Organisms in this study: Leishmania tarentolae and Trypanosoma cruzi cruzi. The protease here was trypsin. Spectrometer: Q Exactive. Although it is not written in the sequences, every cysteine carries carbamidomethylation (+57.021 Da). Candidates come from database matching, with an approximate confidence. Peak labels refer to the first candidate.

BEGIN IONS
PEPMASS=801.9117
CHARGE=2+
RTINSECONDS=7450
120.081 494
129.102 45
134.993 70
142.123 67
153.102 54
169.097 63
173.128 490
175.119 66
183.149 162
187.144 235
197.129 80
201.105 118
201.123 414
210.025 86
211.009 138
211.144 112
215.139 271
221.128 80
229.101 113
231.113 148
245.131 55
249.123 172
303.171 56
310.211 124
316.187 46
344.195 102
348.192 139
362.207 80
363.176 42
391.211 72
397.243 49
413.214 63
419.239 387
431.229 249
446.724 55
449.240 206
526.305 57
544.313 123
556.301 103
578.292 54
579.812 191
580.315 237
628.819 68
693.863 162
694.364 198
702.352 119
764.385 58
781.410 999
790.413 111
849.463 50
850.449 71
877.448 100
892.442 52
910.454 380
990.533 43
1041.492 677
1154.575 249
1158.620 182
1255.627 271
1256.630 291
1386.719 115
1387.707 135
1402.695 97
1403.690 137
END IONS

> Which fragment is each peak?
y1 +R = 175.119 | y3 +PF = 419.239 | y4 +H = 556.301 | y6 +PQ = 781.410 | y6++ = 391.211 | y7 +E = 910.454 | y8 +M = 1041.492 | y9 +L = 1154.575 | y10 +T = 1255.627 | y11 +F = 1402.695 | b2 +SL = 201.123 | b3 +F = 348.192 | b4 +T = 449.240 | y6-NH3 = 764.385 | y7-H2O = 892.442 | y7-H2O++ = 446.724 | b4-H2O = 431.229 | b5-H2O = 544.313 | a2 = 173.128 | TL-CO internal = 187.144 | TL-H2O internal = 197.129 | TL internal = 215.139 | FT-CO internal = 221.128 | FT-H2O internal = 231.113 | LM internal = 245.131 | FT internal = 249.123 | LFT-H2O internal = 344.195 | LFT internal = 362.207 | PQH internal = 363.176 | F immonium = 120.081 | y10 13C = 1256.630 | y11 13C = 1403.690

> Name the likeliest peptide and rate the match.
SLFTLMEPQHPFR, probability 99%

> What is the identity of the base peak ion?
Ion: y6. m/z: 781.410. Corresponds to the last 6 residues (PQHPFR), charge 1+.

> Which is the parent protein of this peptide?
Uncharacterized protein (C3747_96g116, A0A2V2WHC6, Trypanosoma cruzi), residues 186 to 198; it is shared, with other genes numbering 2.

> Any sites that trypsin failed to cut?
None present.